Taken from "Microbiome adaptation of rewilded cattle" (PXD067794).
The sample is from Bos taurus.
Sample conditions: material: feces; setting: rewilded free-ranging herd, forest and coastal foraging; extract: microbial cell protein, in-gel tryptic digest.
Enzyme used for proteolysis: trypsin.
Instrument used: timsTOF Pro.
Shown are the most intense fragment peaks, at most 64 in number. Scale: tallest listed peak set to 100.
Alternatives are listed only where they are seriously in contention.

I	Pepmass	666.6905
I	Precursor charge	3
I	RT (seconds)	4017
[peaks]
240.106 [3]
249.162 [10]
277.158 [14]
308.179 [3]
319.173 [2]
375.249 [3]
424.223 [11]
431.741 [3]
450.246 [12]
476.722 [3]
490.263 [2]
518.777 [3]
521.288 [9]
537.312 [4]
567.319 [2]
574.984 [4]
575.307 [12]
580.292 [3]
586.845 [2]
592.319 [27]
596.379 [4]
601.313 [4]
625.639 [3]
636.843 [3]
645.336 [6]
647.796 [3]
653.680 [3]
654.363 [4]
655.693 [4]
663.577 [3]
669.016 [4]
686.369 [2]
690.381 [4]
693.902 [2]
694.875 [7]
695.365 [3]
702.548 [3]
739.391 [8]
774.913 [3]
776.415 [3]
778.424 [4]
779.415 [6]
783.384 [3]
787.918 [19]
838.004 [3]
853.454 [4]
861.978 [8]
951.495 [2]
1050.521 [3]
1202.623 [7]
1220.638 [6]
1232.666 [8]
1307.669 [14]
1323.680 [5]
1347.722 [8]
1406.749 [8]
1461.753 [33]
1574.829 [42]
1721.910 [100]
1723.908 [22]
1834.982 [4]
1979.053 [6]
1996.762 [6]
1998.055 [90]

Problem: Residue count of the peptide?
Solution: Residue count: 18.

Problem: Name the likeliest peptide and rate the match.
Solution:
1) YLFLNDNRLASVAAGAFR (confidence 99%)

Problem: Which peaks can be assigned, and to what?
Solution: 249.162: a2; 277.158: b2; 424.223: b3; 450.246: y4; 521.288: y5; 537.312: b4; 575.307: b9++; 592.319: y6; 645.336: b11-H2O++; 694.875: b12-H2O++; 695.365: b12-NH3++; 739.391: b13++; 774.913: b14++; 778.424: y8; 779.415: y15-NH3++; 787.918: y15++; 1202.623: b10-H2O; 1220.638: b10; 1232.666: y12; 1307.669: b11; 1347.722: y13; 1406.749: b12; 1461.753: y14; 1574.829: y15; 1721.910: y16; 1834.982: y17; 1998.055: precursor

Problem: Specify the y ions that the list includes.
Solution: y4, y5, y6, y8, y12, y13, y14, y15, y16 and y17.

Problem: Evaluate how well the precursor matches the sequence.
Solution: By calculation the m/z is 666.6900, which means an error of +0.7 ppm.